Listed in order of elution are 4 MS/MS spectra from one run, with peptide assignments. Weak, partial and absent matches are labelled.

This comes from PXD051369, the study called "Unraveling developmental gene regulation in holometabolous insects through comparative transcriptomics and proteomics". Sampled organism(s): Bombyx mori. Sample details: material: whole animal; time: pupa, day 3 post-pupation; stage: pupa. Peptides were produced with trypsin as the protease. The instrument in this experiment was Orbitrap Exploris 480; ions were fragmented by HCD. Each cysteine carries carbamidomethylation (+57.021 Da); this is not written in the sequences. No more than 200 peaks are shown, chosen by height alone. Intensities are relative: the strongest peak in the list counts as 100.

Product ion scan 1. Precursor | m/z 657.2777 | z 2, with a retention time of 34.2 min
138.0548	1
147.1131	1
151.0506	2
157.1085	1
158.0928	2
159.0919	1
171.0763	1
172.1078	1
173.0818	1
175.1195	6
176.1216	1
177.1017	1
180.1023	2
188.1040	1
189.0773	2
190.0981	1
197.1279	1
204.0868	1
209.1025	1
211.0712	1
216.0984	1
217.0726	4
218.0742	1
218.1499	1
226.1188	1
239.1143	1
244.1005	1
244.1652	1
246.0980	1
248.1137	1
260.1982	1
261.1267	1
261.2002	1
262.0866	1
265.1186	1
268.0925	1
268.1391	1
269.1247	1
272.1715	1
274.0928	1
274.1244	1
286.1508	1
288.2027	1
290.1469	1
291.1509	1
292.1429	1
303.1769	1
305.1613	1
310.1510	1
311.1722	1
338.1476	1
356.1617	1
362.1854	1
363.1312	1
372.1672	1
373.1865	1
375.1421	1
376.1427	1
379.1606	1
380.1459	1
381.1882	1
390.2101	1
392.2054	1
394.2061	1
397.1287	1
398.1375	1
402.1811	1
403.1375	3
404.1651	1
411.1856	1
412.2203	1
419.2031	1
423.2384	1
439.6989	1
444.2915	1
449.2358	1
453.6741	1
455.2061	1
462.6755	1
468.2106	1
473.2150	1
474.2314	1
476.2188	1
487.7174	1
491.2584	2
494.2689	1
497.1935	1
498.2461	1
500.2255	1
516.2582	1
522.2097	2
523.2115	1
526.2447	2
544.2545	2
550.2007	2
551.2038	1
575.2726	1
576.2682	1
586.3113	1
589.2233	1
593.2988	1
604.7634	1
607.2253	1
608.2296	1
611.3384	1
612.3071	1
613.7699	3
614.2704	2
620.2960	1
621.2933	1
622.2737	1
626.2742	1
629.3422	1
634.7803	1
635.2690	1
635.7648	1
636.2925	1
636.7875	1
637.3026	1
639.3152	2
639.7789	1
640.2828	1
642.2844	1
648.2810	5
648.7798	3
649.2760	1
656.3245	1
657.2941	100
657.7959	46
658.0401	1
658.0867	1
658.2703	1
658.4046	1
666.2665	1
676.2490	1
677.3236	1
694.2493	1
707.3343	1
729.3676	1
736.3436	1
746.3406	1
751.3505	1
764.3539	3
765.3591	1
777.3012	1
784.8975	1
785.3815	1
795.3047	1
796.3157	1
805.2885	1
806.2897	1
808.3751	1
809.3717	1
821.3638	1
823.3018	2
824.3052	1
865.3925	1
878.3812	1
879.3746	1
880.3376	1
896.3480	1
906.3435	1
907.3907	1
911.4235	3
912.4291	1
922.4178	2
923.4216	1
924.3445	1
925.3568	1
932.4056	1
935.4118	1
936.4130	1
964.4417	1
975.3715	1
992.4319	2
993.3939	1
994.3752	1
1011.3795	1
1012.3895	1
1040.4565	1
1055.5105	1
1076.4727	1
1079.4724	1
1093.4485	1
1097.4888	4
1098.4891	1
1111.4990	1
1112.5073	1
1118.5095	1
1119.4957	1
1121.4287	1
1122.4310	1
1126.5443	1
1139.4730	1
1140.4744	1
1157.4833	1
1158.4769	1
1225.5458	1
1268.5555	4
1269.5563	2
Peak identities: none
Call: unidentified

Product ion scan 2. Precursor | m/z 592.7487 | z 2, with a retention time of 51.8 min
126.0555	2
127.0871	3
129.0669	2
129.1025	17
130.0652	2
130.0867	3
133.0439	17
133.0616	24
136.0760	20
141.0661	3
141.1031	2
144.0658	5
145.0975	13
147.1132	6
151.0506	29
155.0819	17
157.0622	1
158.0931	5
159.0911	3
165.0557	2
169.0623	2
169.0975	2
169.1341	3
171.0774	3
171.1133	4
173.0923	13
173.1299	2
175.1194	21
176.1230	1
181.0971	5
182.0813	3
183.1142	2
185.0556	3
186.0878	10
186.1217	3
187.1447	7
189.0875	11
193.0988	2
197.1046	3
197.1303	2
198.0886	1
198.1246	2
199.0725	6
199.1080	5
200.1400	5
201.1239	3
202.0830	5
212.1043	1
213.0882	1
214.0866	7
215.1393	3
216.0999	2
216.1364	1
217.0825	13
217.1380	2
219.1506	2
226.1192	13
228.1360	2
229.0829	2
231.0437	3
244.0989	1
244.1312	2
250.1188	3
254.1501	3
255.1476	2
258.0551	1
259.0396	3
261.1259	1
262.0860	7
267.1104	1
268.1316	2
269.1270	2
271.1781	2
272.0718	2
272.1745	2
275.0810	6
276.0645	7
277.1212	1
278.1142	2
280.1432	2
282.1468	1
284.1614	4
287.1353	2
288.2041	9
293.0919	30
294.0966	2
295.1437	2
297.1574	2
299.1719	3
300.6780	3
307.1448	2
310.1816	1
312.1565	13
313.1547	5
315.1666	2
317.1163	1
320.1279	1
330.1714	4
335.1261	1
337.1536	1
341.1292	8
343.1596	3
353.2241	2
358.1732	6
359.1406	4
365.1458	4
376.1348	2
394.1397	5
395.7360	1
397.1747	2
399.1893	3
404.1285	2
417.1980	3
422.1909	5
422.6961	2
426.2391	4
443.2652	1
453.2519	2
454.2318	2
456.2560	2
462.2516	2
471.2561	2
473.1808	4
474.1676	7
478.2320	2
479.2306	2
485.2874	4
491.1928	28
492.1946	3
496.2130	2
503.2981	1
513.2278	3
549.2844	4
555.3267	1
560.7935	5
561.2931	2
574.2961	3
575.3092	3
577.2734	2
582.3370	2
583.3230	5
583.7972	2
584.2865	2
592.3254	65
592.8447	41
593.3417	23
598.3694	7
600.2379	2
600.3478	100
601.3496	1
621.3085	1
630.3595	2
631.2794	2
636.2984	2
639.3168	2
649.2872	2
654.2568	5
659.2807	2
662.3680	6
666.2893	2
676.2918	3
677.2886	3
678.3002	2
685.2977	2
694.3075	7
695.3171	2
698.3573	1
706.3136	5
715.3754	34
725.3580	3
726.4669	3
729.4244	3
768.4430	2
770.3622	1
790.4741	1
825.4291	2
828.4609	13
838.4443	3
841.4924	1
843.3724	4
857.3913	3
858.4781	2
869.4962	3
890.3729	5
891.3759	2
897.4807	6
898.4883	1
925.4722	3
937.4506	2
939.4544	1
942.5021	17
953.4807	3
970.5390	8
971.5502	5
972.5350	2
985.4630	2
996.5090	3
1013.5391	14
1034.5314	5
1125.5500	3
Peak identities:
| m/z | ion |
|---|---|
| 133.0616 | y_1+ +N |
| 293.0919 | y_2+ +C |
| 394.1397 | y_3+ +T |
| 491.1928 | y_4+ +P |
| 654.2568 | y_5+ +Y |
| 217.0825 | b_2+ +DT |
| 417.1980 | b_4+ +LS |
| 694.3075 | b_6+ +NY |
| 275.0810 | y_2-H2O+ |
| 276.0645 | y_2-NH3+ |
| 473.1808 | y_4-H2O+ |
| 474.1676 | y_4-NH3+ |
| 199.0725 | b_2-H2O+ |
| 312.1565 | b_3-H2O+ |
| 399.1893 | b_4-H2O+ |
| 513.2278 | b_5-H2O+ |
| 676.2918 | b_6-H2O+ |
| 189.0875 | a_2+ |
| 297.1574 | LSN-H2O internal |
| 315.1666 | LSN internal |
| 341.1292 | PTC-H2O internal |
| 359.1406 | PTC internal |
| 365.1458 | SNY internal |
| 478.2320 | LSNY internal |
| 133.0439 | immonium C(cam) |
| 136.0760 | immonium Y |
| 294.0966 | y_2+ 13C |
| 492.1946 | y_4+ 13C |
| 695.3171 | b_6+ 13C |
Call: DTLSNYPTCN
Confidence: 0.99
Cleavages seen: 7 of 9 | From protein: Transferrin (692564, O97158) | Taxon: Bombyx mori | Peptide ends: one end was not made by the enzyme

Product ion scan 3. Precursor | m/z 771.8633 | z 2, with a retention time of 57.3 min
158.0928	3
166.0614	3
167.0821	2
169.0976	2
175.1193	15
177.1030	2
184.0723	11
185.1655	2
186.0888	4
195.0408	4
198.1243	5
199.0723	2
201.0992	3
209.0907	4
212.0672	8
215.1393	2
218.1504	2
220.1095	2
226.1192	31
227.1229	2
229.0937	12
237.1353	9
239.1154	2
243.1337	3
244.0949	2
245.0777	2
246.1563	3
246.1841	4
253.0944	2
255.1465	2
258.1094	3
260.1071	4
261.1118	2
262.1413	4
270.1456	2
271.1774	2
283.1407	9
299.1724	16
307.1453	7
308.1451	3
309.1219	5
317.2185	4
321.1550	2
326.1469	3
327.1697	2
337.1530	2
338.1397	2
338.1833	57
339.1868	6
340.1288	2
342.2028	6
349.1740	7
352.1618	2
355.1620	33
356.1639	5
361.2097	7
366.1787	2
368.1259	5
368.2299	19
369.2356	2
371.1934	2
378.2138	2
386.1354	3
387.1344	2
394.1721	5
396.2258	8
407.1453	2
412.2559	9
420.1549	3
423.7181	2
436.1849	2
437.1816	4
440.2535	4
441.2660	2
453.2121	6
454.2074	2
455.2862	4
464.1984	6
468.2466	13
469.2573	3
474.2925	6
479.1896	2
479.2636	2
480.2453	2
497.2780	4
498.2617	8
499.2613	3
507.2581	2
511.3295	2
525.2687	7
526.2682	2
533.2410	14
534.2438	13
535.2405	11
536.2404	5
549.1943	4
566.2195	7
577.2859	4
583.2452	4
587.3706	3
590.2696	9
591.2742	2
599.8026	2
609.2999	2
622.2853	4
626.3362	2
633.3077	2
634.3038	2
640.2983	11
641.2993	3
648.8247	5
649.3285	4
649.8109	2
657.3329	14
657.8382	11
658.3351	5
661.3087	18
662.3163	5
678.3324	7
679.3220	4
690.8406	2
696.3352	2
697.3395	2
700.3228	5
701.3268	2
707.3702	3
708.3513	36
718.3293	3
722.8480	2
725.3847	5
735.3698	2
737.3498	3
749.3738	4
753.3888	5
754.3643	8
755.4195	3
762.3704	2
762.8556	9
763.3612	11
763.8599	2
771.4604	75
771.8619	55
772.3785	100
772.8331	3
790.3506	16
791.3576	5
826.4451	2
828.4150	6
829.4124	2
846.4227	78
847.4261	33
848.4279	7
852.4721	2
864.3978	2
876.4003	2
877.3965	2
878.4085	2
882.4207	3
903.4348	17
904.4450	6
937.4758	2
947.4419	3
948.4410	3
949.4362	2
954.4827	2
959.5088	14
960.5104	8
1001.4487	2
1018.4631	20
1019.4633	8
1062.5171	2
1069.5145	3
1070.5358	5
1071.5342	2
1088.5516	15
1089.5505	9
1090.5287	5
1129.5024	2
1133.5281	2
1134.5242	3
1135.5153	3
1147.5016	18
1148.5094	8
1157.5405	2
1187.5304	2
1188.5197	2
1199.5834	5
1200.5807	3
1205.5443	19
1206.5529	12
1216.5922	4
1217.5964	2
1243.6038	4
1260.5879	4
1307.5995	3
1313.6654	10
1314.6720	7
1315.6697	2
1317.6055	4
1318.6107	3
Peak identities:
| m/z | ion |
|---|---|
| 175.1193 | y_1+ +R |
| 338.1833 | y_2+ +Y |
| 453.2121 | y_3+ +D |
| 590.2696 | y_4+ +H |
| 661.3087 | y_5+ +A |
| 790.3506 | y_6+ +E |
| 903.4348 | y_7+ +L |
| 1018.4631 | y_8+ +D |
| 1147.5016 | y_9+ +E |
| 1260.5879 | y_10+ +L |
| 1317.6055 | y_11+ +G |
| 226.1192 | b_2+ +KN(-17.03) |
| 283.1407 | b_3+ +G |
| 396.2258 | b_4+ +L |
| 525.2687 | b_5+ +E |
| 640.2983 | b_6+ +D |
| 882.4207 | b_8+ +LE |
| 1090.5287 | b_10+ +AH |
| 1205.5443 | b_11+ +D |
| 158.0928 | y_1-NH3+ |
| 321.1550 | y_2-NH3+ |
| 436.1849 | y_3-NH3+ |
| 1129.5024 | y_9-H2O+ |
| 209.0907 | b_2-NH3+ |
| 378.2138 | b_4-H2O+ |
| 507.2581 | b_5-H2O+ |
| 622.2853 | b_6-H2O+ |
| 735.3698 | b_7-H2O+ |
| 1187.5304 | b_11-H2O+ |
| 198.1243 | a_2+ |
| 255.1465 | a_3+ |
| 368.2299 | a_4+ |
| 762.8556 | prec-H2O++ |
| 771.8619 | prec++ |
| 227.1229 | b_2+ 13C |
| 339.1868 | y_2+ 13C |
| 369.2356 | a_4+ 13C |
| 526.2682 | b_5+ 13C |
| 591.2742 | y_4+ 13C |
| 641.2993 | b_6+ 13C |
| 662.3163 | y_5+ 13C |
| 763.3612 | prec-H2O++ 13C |
| 763.8599 | prec-H2O++ 13C2 |
| 791.3576 | y_6+ 13C |
| 904.4450 | y_7+ 13C |
| 1019.4633 | y_8+ 13C |
| 1148.5094 | y_9+ 13C |
| 1206.5529 | b_11+ 13C |
| 1318.6107 | y_11+ 13C |
Call: KN(-17.03)GLEDLEAHDYR
Confidence: 0.60

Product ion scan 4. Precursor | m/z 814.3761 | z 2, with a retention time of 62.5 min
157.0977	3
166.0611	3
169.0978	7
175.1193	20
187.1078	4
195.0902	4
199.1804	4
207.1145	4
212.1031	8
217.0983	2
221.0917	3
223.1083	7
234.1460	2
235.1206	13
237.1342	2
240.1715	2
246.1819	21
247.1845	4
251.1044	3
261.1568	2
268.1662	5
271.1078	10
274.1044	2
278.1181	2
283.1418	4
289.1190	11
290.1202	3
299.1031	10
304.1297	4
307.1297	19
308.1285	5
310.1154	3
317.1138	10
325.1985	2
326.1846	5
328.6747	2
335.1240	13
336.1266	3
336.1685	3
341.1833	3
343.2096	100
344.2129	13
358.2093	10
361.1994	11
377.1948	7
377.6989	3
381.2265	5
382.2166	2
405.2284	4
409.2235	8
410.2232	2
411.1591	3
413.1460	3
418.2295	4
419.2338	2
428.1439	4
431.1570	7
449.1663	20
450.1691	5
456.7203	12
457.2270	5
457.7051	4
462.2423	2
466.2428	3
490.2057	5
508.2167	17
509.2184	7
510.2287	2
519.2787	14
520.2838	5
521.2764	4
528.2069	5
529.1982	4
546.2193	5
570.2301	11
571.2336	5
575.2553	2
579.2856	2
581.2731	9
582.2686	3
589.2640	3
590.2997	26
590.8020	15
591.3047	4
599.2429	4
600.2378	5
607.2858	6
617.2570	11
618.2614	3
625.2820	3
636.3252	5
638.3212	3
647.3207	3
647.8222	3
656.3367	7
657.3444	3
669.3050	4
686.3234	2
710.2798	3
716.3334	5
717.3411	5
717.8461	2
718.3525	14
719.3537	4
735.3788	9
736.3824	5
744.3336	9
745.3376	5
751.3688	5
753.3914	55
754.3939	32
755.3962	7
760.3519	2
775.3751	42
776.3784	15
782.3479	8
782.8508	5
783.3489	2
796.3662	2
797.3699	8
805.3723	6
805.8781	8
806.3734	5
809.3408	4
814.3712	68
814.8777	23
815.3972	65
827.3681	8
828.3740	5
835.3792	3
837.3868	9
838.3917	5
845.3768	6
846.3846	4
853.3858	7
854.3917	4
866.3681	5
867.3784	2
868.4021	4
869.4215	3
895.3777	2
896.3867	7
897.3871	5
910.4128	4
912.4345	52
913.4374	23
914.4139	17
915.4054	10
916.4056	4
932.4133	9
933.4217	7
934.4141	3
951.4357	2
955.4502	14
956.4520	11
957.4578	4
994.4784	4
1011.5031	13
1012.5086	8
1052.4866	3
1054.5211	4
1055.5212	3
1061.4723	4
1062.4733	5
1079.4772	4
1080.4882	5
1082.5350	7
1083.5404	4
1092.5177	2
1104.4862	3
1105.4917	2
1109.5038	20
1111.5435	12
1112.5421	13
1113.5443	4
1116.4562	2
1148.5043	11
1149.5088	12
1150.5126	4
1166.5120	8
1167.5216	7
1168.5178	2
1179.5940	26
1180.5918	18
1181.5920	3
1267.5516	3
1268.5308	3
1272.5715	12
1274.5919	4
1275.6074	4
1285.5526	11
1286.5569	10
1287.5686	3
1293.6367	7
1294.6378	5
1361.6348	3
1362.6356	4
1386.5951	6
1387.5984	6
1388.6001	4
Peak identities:
| m/z | ion |
|---|---|
| 175.1193 | y_1+ +R |
| 343.2096 | y_3+ +PA |
| 718.3525 | y_6+ +PYD |
| 775.3751 | y_7+ +G |
| 912.4345 | y_8+ +H |
| 456.7203 | y_8++ |
| 1011.5031 | y_9+ +V |
| 1082.5350 | y_10+ +A |
| 1179.5940 | y_11+ +P |
| 590.2997 | y_11++ |
| 1293.6367 | y_12+ +N |
| 647.3207 | y_12++ |
| 335.1240 | b_2+ +(+42.01)-EY |
| 449.1663 | b_3+ +N |
| 546.2193 | b_4+ +P |
| 617.2570 | b_5+ +A |
| 716.3334 | b_6+ +V |
| 853.3858 | b_7+ +H |
| 910.4128 | b_8+ +G |
| 1285.5526 | b_11+ +PYD |
| 325.1985 | y_3-H2O+ |
| 326.1846 | y_3-NH3+ |
| 994.4784 | y_9-NH3+ |
| 638.3212 | y_12-H2O++ |
| 317.1138 | b_2-H2O+ |
| 431.1570 | b_3-H2O+ |
| 528.2069 | b_4-H2O+ |
| 529.1982 | b_4-NH3+ |
| 599.2429 | b_5-H2O+ |
| 835.3792 | b_7-H2O+ |
| 1267.5516 | b_11-H2O+ |
| 1268.5308 | b_11-NH3+ |
| 307.1297 | a_2+ |
| 589.2640 | a_5+ |
| 805.3723 | prec-H2O++ |
| 169.0978 | PA internal |
| 195.0902 | HG internal |
| 212.1031 | NP internal |
| 237.1342 | VH internal |
| 268.1662 | PAV internal |
| 283.1418 | NPA internal |
| 405.2284 | PAVH internal |
| 336.1266 | b_2+ 13C |
| 344.2129 | y_3+ 13C |
| 450.1691 | b_3+ 13C |
| 590.8020 | y_11++ 13C |
| 591.3047 | y_11++ 13C2 |
| 618.2614 | b_5+ 13C |
| 647.8222 | y_12++ 13C |
| 719.3537 | y_6+ 13C |
| 776.3784 | y_7+ 13C |
| 805.8781 | prec-H2O++ 13C |
| 806.3734 | prec-H2O++ 13C2 |
| 854.3917 | b_7+ 13C |
| 913.4374 | y_8+ 13C |
| 1012.5086 | y_9+ 13C |
| 1083.5404 | y_10+ 13C |
| 1180.5918 | y_11+ 13C |
| 1181.5920 | y_11+ 13C2 |
| 1286.5569 | b_11+ 13C |
| 1287.5686 | b_11+ 13C2 |
| 1294.6378 | y_12+ 13C |
Call: (+42.01)-EYNPAVHGPYDPAR
Confidence: 0.55